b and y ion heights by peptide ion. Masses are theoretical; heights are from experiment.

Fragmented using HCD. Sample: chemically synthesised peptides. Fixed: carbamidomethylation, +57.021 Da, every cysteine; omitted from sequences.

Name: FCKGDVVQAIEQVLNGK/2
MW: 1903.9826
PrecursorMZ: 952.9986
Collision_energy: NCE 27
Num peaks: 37
147.113 10 y1
204.134 43 y2
308.106 81 b2
318.177 73 y3
431.261 74 y4
436.201 21 b3
493.223 14 b4
503.245 4 b9^2
530.330 30 y5
559.787 4 b10^2
608.250 48 b5
624.308 4 b11^2
658.388 26 y6
688.337 11 b12^2
707.318 86 b6
737.872 9 b13^2
787.431 62 y7
799.449 100 y15^2
806.387 74 b7
851.435 8 b15^2
879.464 27 y16^2
900.515 43 y8
934.445 41 b8
971.552 73 y9
1005.482 30 b9
1099.611 95 y10
1118.566 44 b10
1198.679 91 y11
1247.609 23 b11
1297.747 26 y12
1375.667 18 b12
1412.774 18 y13
1469.796 80 y14
1474.736 34 b13
1587.820 20 b14
1597.891 24 y15
1701.863 5 b15

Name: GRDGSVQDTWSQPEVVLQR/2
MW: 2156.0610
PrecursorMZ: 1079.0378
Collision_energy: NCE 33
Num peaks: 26
175.119 32 y1
214.130 7 b2
303.178 6 y2
329.157 31 b3
416.262 10 y3
515.330 10 y4
572.279 6 b6
614.398 21 y5
700.337 8 b7
772.342 3 b14^2
815.364 100 b8
821.876 3 b15^2
840.494 29 y7
916.412 5 b9
968.552 8 y8
1050.527 2 y18^2
1055.584 13 y9
1102.491 5 b10
1189.523 3 b11
1241.664 11 y10
1317.582 18 b12
1342.711 64 y11
1457.738 5 y12
1543.677 6 b14
1585.797 3 y13
1828.919 3 y16

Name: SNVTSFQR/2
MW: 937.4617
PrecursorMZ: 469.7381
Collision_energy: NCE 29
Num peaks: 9
175.119 7 y1
202.082 84 b2
301.151 10 b3
303.178 4 y2
402.198 3 b4
450.246 12 y3
537.278 56 y4
638.326 100 y5
737.394 41 y6